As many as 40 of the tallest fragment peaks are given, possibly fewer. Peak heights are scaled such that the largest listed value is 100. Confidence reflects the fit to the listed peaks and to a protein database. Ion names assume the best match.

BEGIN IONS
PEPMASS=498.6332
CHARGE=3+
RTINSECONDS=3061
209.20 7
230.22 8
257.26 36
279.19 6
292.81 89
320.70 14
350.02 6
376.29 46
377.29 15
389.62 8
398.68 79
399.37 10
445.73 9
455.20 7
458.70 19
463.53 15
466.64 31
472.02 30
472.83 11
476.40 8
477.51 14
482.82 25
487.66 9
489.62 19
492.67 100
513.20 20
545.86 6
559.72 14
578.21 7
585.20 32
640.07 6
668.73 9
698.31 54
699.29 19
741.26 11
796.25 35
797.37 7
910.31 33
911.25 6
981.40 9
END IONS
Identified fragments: 376.29: y1 +K(+229.16); 513.20: y2 +H; 257.26: y2++; 292.81: y3++ +A; 796.25: y5 +PD; 472.02: b2 +(+229.16)-NQ; 585.20: b3 +I; 698.31: b4 +L; 910.31: b6 +PD; 981.40: b7 +A; 559.72: b8++ +H; 398.68: y5++ or b5++; 492.67: precursor-H2O+++; 377.29: y1 isotope; 472.83: b2 isotope; 797.37: y5 isotope; 911.25: b6 isotope
Call: (+229.16)-NQILPDAHK(+229.16) (very high)
Calculated mass: 1492.8768 Da | Mass error: +0.7 ppm | Bond coverage: 6 of 8 | From protein: Autophagy-related protein 2 homolog A (Atg2a, Q6P4T0) | Residues: 1893-1901 | Protein's organism: Mus musculus | Residues whose order the peaks leave open: N1-Q2, P5-D6

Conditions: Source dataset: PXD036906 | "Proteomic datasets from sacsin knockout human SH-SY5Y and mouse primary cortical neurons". Species sampled: Mus musculus. Protease used: trypsin. Fragmentation type: CID. Low-resolution MS/MS; allow 0.5 m/z on fragment masses.